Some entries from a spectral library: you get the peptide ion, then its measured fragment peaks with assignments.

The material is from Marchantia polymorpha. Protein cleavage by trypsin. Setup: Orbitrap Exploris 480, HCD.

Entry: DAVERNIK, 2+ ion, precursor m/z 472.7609
129.065 35;
129.102 1000 <y1-H2O>;
130.086 52 <y1-NH3>;
133.060 58;
141.065 47;
143.118 100 <internal-AV-CO>;
147.076 66;
147.113 100 <y1>;
157.060 40;
159.076 343 <a2>;
161.038 34;
171.112 42 <internal-AV>;
175.071 36;
175.119 241;
187.071 462 <b2>;
187.143 69;
201.124 74 <internal-VE-CO>;
228.170 52;
229.118 119 <internal-VE>;
241.117 46;
244.092 66;
253.093 33;
257.160 34 <y4-NH3^2+>;
258.144 51 <a3>;
260.196 68 <y2>;
265.673 75 <y4^2+>;
286.139 226 <b3>;
321.189 89 <y5-H2O^2+>;
330.195 138 <y5^2+>;
343.161 39;
357.632 36;
374.242 64 <y3>;
379.729 285 <y6^2+>;
386.143 34;
414.235 83;
415.182 96 <b4>;
415.247 132 <y7^2+>;
422.747 163;
431.272 457;
440.177 32;
441.184 46;
441.680 33;
457.199 34;
496.298 94;
530.339 467 <y4>;
553.260 36;
588.334 85;
595.369 40;
641.370 105 <y5-H2O>;
642.358 52 <y5-NH3>;
659.382 799 <y5>;
669.367 58;
682.396 49;
685.384 45;
698.378 50;
699.366 108;
707.344 37;
715.466 71;
716.391 208;
727.252 36;
730.329 53;
758.450 238 <y6>;
769.427 56;
844.486 51
Chance of being right: 0.99

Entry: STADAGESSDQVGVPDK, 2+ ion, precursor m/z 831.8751
129.102 44 <y1-H2O>;
130.086 32 <y1-NH3>;
143.081 64;
147.113 128 <y1>;
159.076 29 <internal-AD-CO>;
161.092 106 <a2>;
171.076 212 <b2-H2O>;
173.092 24 <internal-TA>;
185.091 24 <internal-PD-CO>;
187.071 84 <internal-AD>;
189.087 181 <b2>;
197.092 22;
213.087 82 <internal-PD>;
215.102 20;
242.113 162 <b3-H2O>;
244.092 37 <internal-DQ>;
258.108 69 <internal-ADA>;
260.123 20 <b3>;
262.139 127 <y2>;
274.103 24 <internal-GES>;
288.118 54 <internal-TAD>;
339.129 39;
341.181 61 <y3-H2O>;
345.140 22 <internal-AGES>;
357.140 89 <b4-H2O>;
359.192 1000 <y3>;
373.135 26 <internal-DAGE>;
375.150 124 <b4>;
400.180 22 <internal-DQVG>;
401.165 26;
410.166 39;
418.156 27 <internal-SSDQ>;
428.177 61 <b5-H2O>;
446.188 37 <b5>;
458.260 44 <y4>;
467.188 21;
485.199 29 <b6-H2O>;
515.281 200 <y5>;
517.225 27;
547.199 20;
574.245 27;
596.233 23;
614.245 32 <b7-H2O>;
614.350 75 <y6>;
632.248 23 <b7>;
673.313 49;
703.288 34;
725.381 34 <y7-NH3>;
742.407 41 <y7>;
760.311 28;
774.328 21;
803.378 100;
814.343 20;
841.370 26;
857.432 35 <y8>;
859.377 53;
930.417 27;
944.468 84 <y9>;
1031.500 214 <y10>;
1160.540 71 <y11>;
1217.562 248 <y12>;
1288.600 108 <y13>;
1403.628 74 <y14>;
1474.667 35 <y15>
Chance of being right: 0.99

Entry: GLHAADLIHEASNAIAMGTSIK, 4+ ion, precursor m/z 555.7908
127.086 101;
129.102 104 <y1-H2O>;
130.086 45 <y1-NH3>;
133.086 131;
147.112 146 <y1>;
173.128 45;
175.089 134 <internal-AM-CO>;
203.084 47 <internal-AM>;
209.103 57 <internal-HA>;
217.104 42;
228.098 70;
260.197 88 <y2>;
267.108 49 <internal-HE>;
290.161 114 <b3-H2O>;
308.171 346 <b3>;
347.228 136 <y3>;
349.182 57;
359.138 43;
379.208 184 <b4>;
393.207 42;
437.231 49;
444.223 56;
448.276 56 <y4>;
450.244 62 <b5>;
464.753 121 <b9^2+>;
479.740 45;
487.286 51 <y5-H2O>;
505.297 420 <y5>;
515.267 53;
529.273 247 <b10^2+>;
534.286 105;
539.219 47;
564.792 244 <b11^2+>;
571.272 66;
580.275 110;
599.303 248 <b12-H2O^2+>;
608.308 232 <b12^2+>;
610.256 62;
615.794 116;
621.333 62;
636.337 426 <y6>;
642.823 46;
643.325 50;
651.331 124;
656.323 315 <b13-H2O^2+>;
665.330 484 <b13^2+>;
678.357 118 <b7>;
679.348 68;
686.851 60;
689.365 63 <y7-H2O>;
691.842 74 <b14-H2O^2+>;
692.341 76 <b14-NH3^2+>;
700.847 445 <b14^2+>;
707.374 1000 <y7>;
750.377 64;
791.438 171 <b8>;
820.459 64 <y8>;
891.474 77;
928.504 46 <b9>;
935.493 52;
951.453 66;
979.528 87;
1022.488 149;
1093.531 122
Chance of being right: 0.99

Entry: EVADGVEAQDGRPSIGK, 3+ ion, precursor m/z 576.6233
120.081 71;
129.102 397 <y1-H2O>;
129.138 68;
130.086 104 <y1-NH3>;
136.075 150;
141.066 71;
143.118 75 <internal-VA-CO>;
147.113 169 <y1>;
155.082 83;
156.102 92;
157.097 118 <internal-GV>;
157.133 70;
167.082 67 <internal-PS-H2O>;
171.113 77 <internal-VA>;
173.092 186 <internal-EA-CO>;
175.119 160;
183.113 476;
185.092 73 <internal-PS>;
187.071 160 <internal-AD>;
201.087 139 <internal-EA>;
201.123 1000 <a2>;
204.134 213 <y2>;
211.107 120 <b2-H2O>;
212.102 200;
226.118 99;
229.118 180 <b2>;
244.093 342 <internal-QD>;
272.124 91 <internal-DGV>;
282.144 99 <b3-H2O>;
297.155 273;
315.130 69 <internal-AQD>;
315.166 129;
359.170 71;
401.166 68 <internal-DGVE>;
402.757 104;
416.755 490;
454.192 78 <b5-H2O>;
476.235 104;
476.291 214;
490.288 98;
501.302 97 <y5>;
514.777 252 <y10^2+>;
524.799 84;
544.277 178;
562.818 77;
570.293 169 <y11-H2O^2+>;
579.298 391 <y11^2+>;
593.413 112;
603.398 73;
621.407 445;
628.831 78 <y12^2+>;
657.346 163 <y13^2+>;
675.386 69;
714.426 245 <y7>;
714.856 159 <y14^2+>;
750.373 168 <y15^2+>;
804.426 86;
829.452 293 <y8>;
887.467 74;
940.488 67 <y9-NH3>;
951.458 69;
957.508 251 <y9>;
1028.544 311 <y10>;
1157.588 261 <y11>
Chance of being right: 0.99